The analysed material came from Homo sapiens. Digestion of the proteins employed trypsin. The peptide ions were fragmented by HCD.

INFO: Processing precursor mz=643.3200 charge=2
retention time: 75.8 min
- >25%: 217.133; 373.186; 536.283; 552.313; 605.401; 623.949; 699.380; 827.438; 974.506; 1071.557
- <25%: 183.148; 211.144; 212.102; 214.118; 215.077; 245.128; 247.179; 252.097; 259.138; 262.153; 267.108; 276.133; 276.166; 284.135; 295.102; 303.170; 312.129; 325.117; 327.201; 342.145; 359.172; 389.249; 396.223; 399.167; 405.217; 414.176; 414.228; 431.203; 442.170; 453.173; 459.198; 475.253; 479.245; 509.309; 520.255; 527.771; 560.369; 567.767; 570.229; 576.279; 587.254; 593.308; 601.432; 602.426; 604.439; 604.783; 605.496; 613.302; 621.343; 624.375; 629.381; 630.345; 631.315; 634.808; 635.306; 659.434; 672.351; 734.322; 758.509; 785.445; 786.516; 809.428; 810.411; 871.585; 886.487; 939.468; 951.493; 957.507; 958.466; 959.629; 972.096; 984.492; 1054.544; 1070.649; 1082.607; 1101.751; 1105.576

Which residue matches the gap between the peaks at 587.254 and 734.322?
Gap 147.068: phenylalanine (F), residue mass 147.068.

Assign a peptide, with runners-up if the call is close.
[Carbamyl]-GNPFQFYLTR 99%

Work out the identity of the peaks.
y2 276.166
y3 389.249
y4 552.313
y5 699.380
y6 827.438
y7 974.506
y8 1071.557
y8(2+) 536.283
y9(2+) 593.308
b2 215.077
b3 312.129
b4 459.198
b5 587.254
b6 734.322
y2-NH3 259.138
y6-H2O 809.428
y6-NH3 810.411
y6-H2O(2+) 405.217
y7-NH3(2+) 479.245
y8-NH3(2+) 527.771
b3-NH3 295.102
b4-NH3 442.170
b5-NH3 570.229
a3 284.135
a4 431.203
parent-NH3(2+) 634.808
int. NP 212.102
int. PF-CO 217.133
int. PF 245.128
int. FQ 276.133
int. NPF 359.172
int. PFQ 373.186
int. PFQF 520.255
parent-NH3(2+) 13C 635.306

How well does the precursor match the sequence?
The m/z should be 643.3198 in theory, so the error is +0.3 ppm.